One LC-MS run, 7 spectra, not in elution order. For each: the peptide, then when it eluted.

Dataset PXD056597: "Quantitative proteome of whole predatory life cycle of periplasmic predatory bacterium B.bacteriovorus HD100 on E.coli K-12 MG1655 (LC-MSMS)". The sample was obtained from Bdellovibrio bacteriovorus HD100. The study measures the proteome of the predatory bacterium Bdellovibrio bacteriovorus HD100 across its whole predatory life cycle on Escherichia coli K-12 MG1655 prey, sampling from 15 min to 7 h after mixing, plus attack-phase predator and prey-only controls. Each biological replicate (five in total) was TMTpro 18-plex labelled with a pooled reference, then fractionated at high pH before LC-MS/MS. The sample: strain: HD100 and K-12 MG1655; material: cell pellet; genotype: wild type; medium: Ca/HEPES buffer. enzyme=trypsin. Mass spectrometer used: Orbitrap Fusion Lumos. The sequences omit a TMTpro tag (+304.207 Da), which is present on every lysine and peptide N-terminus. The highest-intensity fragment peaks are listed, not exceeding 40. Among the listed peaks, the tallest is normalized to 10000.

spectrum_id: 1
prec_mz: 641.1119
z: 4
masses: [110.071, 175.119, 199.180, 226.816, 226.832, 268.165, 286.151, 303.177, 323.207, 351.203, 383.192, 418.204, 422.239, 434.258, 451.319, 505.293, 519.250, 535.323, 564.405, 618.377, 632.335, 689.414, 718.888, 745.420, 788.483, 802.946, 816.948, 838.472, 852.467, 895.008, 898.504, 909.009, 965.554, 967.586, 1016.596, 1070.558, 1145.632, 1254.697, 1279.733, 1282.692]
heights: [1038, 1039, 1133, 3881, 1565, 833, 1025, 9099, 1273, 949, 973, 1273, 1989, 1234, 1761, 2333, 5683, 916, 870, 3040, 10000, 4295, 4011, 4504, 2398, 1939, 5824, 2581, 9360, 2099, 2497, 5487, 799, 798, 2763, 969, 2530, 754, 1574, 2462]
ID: EALAVLDEHPGPVALIITDQR
Confidence in the match: almost certain, 99%
Fragment annotation: 110.071 = imm H, 175.119 = y1, 268.165 = internal-PVA, 286.151 = y2-NH3, 303.177 = y2, 351.203 = internal-PGPV, 418.204 = y3, 422.239 = internal-PGPVA, 434.258 = b1, 505.293 = b2, 519.250 = y4, 535.323 = internal-PGPVAL, 618.377 = b3, 632.335 = y5, 689.414 = b4, 718.888 = b11++, 745.420 = y6, 788.483 = b5, 816.948 = b13++, 852.467 = b14++, 909.009 = b15++, 965.554 = b16++, 1016.596 = b7, 1145.632 = b8, 1254.697 = a9, 1279.733 = y12, 1282.692 = b9
RT (min): 85.8

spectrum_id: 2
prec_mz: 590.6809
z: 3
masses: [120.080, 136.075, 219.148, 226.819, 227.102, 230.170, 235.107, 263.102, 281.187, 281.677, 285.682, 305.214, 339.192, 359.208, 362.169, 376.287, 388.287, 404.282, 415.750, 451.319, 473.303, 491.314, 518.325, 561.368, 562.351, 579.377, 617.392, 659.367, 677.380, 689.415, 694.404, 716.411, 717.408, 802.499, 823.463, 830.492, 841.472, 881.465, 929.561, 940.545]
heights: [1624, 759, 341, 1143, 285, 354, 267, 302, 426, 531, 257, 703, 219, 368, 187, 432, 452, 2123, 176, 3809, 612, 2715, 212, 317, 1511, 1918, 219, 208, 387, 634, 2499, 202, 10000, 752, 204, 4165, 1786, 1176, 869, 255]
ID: VSPEIVFDQK
Confidence in the match: almost certain, 99%
Fragment annotation: 120.080 = imm F, 227.102 = internal-PE, 235.107 = internal-FD-CO, 263.102 = internal-FD, 281.677 = y2-NH3++, 305.214 = tag ion, 339.192 = y3-NH3++, 362.169 = internal-VFD, 376.287 = a1, 404.282 = b1, 451.319 = y1, 473.303 = b2-H2O, 491.314 = b2, 561.368 = y2-H2O, 562.351 = y2-NH3, 579.377 = y2, 677.380 = y3-NH3, 689.415 = a4, 694.404 = y3, 717.408 = b4, 802.499 = a5, 823.463 = y4-H2O, 830.492 = b5, 841.472 = y4, 929.561 = b6, 940.545 = y5
RT (min): 74.9

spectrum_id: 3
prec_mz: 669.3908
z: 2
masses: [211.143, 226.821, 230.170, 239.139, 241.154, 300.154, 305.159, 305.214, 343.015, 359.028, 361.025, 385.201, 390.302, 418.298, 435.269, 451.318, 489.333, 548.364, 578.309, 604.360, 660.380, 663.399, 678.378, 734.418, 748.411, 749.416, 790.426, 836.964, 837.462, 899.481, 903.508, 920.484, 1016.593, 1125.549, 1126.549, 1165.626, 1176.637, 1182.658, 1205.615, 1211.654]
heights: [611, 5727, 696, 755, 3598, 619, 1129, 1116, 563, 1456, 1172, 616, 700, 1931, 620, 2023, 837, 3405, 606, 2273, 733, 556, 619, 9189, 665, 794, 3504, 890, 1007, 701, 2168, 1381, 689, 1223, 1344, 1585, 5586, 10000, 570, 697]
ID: LADGEILFR
Confidence in the match: almost certain, 99%
Fragment annotation: 300.154 = internal-GEI, 305.159 = y2-NH3, 305.214 = tag ion, 390.302 = a1, 418.298 = b1, 435.269 = y3, 489.333 = b2, 604.360 = b3, 660.380 = precursor-H2O++, 734.418 = y6, 790.426 = b5, 903.508 = b6, 920.484 = y8, 1016.593 = b7
RT (min): 77.5

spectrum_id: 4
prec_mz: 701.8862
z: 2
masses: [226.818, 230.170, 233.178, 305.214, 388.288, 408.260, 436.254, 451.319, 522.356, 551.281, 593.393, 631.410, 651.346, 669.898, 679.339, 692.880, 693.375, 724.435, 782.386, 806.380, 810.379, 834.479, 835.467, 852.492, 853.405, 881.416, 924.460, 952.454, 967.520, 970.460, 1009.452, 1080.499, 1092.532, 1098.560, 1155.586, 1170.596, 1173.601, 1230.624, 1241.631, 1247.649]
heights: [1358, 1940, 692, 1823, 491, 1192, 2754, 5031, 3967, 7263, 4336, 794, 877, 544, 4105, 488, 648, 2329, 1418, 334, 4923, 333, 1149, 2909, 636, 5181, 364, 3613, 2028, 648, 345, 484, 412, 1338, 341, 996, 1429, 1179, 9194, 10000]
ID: MDQMAAK
Confidence in the match: almost certain, 99%
Fragment annotation: 305.214 = tag ion, 408.260 = a1, 436.254 = b1, 451.319 = y1, 522.356 = y2, 551.281 = b2, 593.393 = y3, 651.346 = a3, 679.339 = b3, 692.880 = precursor-H2O++, 693.375 = precursor-NH3++, 724.435 = y4, 782.386 = a4, 810.379 = b4, 835.467 = y5-NH3, 852.492 = y5, 881.416 = b5, 924.460 = a6, 952.454 = b6, 967.520 = y6
RT (min): 50.7

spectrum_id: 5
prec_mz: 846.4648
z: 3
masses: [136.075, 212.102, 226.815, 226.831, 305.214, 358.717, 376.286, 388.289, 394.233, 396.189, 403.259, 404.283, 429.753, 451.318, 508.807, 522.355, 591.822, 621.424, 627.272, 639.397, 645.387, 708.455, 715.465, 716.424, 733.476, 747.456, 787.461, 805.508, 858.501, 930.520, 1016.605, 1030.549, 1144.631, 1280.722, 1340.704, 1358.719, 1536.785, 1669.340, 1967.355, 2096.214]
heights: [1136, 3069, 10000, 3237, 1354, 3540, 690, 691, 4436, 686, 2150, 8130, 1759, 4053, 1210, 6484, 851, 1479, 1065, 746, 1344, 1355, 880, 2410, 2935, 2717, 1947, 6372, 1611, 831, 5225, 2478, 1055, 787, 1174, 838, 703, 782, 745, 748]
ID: VPSGAAAGDLGGTYPNPSVAK
Confidence in the match: almost certain, 99%
Fragment annotation: 136.075 = imm Y, 212.102 = internal-PN, 305.214 = tag ion, 376.286 = a1, 396.189 = internal-PNPS, 403.259 = y5++, 404.283 = b1, 451.318 = y1, 508.807 = y7++, 522.355 = y2, 621.424 = y3, 645.387 = b4, 708.455 = y4, 716.424 = b5, 787.461 = b6, 805.508 = y5, 858.501 = b7, 1016.605 = y7, 1030.549 = b9, 1280.722 = y9, 1340.704 = b13-H2O, 1358.719 = b13
RT (min): 64.8

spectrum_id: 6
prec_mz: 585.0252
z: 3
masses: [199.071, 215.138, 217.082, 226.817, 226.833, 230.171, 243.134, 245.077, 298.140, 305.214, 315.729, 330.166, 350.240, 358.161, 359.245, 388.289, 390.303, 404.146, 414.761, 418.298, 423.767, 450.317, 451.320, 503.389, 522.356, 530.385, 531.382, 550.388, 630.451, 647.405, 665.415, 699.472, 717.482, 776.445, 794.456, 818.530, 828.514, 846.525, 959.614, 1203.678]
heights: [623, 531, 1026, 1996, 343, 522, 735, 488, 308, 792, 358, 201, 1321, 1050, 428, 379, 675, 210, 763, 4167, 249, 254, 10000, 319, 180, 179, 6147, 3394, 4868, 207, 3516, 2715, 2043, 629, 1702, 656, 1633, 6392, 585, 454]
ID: IIVSELEDVK
Confidence in the match: almost certain, 99%
Fragment annotation: 199.071 = internal-SE-H2O, 215.138 = internal-EL-CO, 217.082 = internal-SE, 243.134 = internal-EL, 245.077 = internal-ED, 305.214 = tag ion, 330.166 = internal-SEL, 358.161 = internal-LED, 390.303 = a1, 418.298 = b1, 451.320 = y1, 503.389 = a2, 531.382 = b2, 550.388 = y2, 630.451 = b3, 647.405 = y3-H2O, 665.415 = y3, 699.472 = b4-H2O, 717.482 = b4, 776.445 = y4-H2O, 794.456 = y4, 818.530 = a5, 828.514 = b5-H2O, 846.525 = b5, 959.614 = b6, 1203.678 = b8
RT (min): 83.9

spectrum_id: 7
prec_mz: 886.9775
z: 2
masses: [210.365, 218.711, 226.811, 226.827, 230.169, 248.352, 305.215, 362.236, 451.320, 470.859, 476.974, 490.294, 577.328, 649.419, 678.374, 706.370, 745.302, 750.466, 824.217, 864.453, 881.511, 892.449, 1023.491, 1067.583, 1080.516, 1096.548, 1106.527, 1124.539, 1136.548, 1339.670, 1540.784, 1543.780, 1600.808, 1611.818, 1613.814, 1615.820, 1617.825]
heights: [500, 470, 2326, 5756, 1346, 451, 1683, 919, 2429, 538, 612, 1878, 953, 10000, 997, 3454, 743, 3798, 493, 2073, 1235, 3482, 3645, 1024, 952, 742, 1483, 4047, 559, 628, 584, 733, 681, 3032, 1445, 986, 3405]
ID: GQSEWMTPTK
Confidence in the match: almost certain, 99%
Fragment annotation: 305.215 = tag ion, 362.236 = b1, 451.320 = y1, 490.294 = b2, 577.328 = b3, 649.419 = y3, 678.374 = a4, 706.370 = b4, 750.466 = y4, 864.453 = a5, 881.511 = y5, 892.449 = b5, 1023.491 = b6, 1067.583 = y6, 1096.548 = a7, 1106.527 = b7-H2O, 1124.539 = b7
RT (min): 59.7